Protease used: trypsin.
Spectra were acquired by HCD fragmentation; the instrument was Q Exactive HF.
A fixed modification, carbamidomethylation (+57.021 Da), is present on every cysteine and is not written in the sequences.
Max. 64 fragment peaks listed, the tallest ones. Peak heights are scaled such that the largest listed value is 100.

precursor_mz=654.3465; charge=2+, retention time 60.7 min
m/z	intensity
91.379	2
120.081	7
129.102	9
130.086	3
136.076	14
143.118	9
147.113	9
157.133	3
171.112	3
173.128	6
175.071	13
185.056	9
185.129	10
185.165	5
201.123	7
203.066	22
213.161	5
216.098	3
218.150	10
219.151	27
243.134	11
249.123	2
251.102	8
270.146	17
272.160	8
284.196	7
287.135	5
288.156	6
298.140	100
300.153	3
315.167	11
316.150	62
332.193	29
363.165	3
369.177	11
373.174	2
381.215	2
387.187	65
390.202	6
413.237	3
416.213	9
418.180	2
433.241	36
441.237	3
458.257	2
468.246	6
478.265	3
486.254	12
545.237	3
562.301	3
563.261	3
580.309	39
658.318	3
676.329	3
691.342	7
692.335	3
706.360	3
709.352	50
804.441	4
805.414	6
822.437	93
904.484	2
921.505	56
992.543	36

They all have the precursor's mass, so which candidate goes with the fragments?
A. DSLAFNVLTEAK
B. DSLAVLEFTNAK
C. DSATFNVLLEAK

Best fit: B

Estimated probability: 99%
Assigned peaks:
298.140 b(3)-H2O
822.437 y(7)
387.187 b(4)
316.150 b(3)
921.505 y(8)
709.352 y(6)
580.309 y(5)
433.241 y(4)
992.543 y(9)
332.193 y(3)
203.066 b(2)
175.071 a(2)
486.254 b(5)
369.177 b(4)-H2O
243.134 LE internal
315.167 y(3)-NH3
185.129 LA internal
218.150 y(2)
129.102 y(1)-H2O
185.056 b(2)-H2O
143.118 AV-CO internal
147.113 y(1)
416.213 y(4)-NH3
272.160 SLA internal
201.123 y(2)-NH3
691.342 y(6)-H2O
120.081 imm(F)
284.196 LAV internal
288.156 a(3)
805.414 y(7)-NH3
468.246 b(5)-H2O
390.202 LEF internal
185.165 VL-CO internal
213.161 VL internal
287.135 TNA internal
157.133 LA-CO internal
562.301 y(5)-H2O
130.086 y(1)-NH3
216.098 TN internal
413.237 AVLE internal
363.165 FTN internal
171.112 AV internal
249.123 FT internal
904.484 y(8)-NH3